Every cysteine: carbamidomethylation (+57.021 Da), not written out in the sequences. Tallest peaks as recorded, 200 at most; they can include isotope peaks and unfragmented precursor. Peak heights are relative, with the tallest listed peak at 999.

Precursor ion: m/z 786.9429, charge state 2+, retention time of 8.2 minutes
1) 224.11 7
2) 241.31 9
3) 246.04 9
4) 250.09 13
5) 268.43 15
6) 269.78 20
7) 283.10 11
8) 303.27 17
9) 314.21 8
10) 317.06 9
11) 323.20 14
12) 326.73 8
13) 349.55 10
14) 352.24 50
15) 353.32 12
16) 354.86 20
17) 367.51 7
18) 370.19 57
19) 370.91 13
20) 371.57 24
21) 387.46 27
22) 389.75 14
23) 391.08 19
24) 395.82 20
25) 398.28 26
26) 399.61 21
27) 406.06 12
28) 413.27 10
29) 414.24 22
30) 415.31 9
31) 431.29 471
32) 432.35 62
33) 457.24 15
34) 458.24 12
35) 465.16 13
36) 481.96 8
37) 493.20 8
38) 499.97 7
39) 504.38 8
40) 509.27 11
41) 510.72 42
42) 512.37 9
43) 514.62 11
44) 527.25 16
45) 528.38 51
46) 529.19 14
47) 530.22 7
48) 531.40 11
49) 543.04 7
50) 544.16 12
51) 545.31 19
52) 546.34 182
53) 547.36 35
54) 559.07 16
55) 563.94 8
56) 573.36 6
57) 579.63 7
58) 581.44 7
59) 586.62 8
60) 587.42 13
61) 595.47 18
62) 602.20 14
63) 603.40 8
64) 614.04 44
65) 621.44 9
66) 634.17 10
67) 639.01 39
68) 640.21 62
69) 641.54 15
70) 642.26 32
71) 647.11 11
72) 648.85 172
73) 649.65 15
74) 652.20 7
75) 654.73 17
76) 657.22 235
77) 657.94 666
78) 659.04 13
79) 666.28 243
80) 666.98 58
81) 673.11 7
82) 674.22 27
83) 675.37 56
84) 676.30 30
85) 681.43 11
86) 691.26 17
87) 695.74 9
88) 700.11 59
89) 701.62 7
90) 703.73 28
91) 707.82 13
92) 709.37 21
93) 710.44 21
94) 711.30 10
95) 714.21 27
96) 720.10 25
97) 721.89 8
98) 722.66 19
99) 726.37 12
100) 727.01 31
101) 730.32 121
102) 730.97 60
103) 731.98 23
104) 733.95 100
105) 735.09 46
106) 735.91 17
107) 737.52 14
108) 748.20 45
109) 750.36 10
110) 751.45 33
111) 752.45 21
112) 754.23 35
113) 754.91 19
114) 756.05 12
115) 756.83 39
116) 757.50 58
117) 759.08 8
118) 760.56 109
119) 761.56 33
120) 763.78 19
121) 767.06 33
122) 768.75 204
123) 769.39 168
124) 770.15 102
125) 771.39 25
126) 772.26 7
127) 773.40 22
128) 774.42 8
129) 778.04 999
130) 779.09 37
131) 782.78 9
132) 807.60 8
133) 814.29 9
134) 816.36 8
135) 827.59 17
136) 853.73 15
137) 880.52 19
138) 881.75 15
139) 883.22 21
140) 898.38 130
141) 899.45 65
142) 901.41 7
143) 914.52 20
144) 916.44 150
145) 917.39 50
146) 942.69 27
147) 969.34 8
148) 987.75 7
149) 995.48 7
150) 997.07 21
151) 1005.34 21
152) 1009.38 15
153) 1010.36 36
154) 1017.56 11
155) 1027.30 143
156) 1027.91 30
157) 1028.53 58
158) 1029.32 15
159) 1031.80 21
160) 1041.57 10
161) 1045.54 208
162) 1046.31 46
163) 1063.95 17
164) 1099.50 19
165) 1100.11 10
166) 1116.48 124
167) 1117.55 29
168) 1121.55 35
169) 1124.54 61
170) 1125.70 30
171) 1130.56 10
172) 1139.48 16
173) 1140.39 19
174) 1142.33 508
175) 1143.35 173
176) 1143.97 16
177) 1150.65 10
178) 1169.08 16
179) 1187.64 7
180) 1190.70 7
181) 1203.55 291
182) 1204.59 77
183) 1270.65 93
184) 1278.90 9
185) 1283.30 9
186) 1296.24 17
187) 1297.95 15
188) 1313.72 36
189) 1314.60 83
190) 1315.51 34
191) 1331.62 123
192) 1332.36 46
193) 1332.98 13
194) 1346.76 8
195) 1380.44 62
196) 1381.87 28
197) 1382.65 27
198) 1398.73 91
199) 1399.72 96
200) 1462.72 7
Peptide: IKQSAEQLEDKKR (very strong, 99%)
Molecular formula: C66H117N21O23
Monoisotopic mass: 1571.8631 Da
Mass error: +5.2 ppm
Matched intensity: 50%
Backbone bonds with an ion: 11 of 12
Observed mass: 1571.871 Da
Annotation:
p-H2O++ 778.04
b10 1142.33
y3 431.29
y10 1203.55
y11++ 666.28
y8 1045.54
y4 546.34
b10 M+1 1143.35
y7 916.44
b8 898.38
y9 1116.48
y11 1331.62
y12++ 730.32
b12 M+1 1399.72
b11 1270.65
b12 1398.73
y11-NH3 1314.60
y10 M+1 1204.59
y3 M+1 432.35
b6-NH3 640.21
b10-H2O 1124.54
b3 370.19
y5 675.37
b3-H2O 352.24
y7 M+1 917.39
b9-NH3 1010.36
y4 M+1 547.36
y11-NH3 M+1 1315.51
b10-H2O M+1 1125.70
y5 M+1 676.30
y9 M+1 1117.55
y3-NH3 414.24
b3-H2O M+1 353.32

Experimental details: The biological source of the sample is Homo sapiens. Conditions of this sample: material: cultured cells; health: colorectal cancer; mixed cell lines: SW480 (non-metastatic) and SW620 (metastatic). enzyme=trypsin. Acquisition instrument: LTQ Orbitrap Velos. Fragment masses are of low resolution, good to about 0.5 m/z.